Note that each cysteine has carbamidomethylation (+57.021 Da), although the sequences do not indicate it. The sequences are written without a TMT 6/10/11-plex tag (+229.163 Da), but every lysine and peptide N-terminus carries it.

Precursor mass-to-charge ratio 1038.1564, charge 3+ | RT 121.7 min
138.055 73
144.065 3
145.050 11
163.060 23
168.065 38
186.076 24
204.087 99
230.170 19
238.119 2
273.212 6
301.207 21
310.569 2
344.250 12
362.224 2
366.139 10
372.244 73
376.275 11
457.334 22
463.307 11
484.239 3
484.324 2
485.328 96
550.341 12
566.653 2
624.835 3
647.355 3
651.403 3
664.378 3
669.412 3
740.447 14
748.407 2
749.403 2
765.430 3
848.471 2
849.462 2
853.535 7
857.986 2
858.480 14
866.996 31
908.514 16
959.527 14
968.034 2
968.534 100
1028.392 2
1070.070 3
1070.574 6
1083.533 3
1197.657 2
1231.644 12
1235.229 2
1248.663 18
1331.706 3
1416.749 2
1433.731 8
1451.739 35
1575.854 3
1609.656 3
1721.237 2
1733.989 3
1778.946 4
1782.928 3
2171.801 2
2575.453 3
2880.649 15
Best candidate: AAIPSALDTN[Glycan:HexNAc2Hex6]SSK with an M+1 precursor
Certainty: highly likely, 90%
Modified residues: an N-glycan of composition HexNAc2Hex6 on N10; Chemical formula: C121[13C]8H217N19[15N]2O65; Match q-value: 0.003; Neutral mass: 3111.447 Da (M+1 peak); Order taken from the database: P4-S5
Fragment annotation:
Y1(2+): 968.53
ox HexNAc: 204.09
b3: 485.33
ox HexNAc fragment: 138.06
b2: 372.24
ox HexNAc-2H2O: 168.07
Y0(2+): 867.00
ox HexNAc-H2O: 186.08
a3: 457.33
b1: 301.21
cleaved tag: 230.17
y10: 1248.66
b6: 740.45
y3: 550.34
y10-17: 1231.64
a2: 344.25
y1: 376.28
y2: 463.31
ox HexHexNAc: 366.14
b7: 853.54
a1: 273.21
Y2(2+) 13C: 1070.57
ox HexNAc fragment: 144.07
Y2(2+): 1070.07
b5-18: 651.40
b5: 669.41
int PSALD: 484.24
y5: 765.43
y4: 664.38
y4-17: 647.36
y10(2+): 624.84
y5-17: 748.41

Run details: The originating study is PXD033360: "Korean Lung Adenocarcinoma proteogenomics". The origin of the sample is Homo sapiens. The sample: material: lung tissue; clinical group: never-smoker lung adenocarcinoma without EGFR or ALK alteration; extract: tryptic peptides, high-pH reversed-phase fraction, global proteome; fraction: 19. Digestion enzyme: trypsin. MS2 spectra: HCD, acquired on Q Exactive.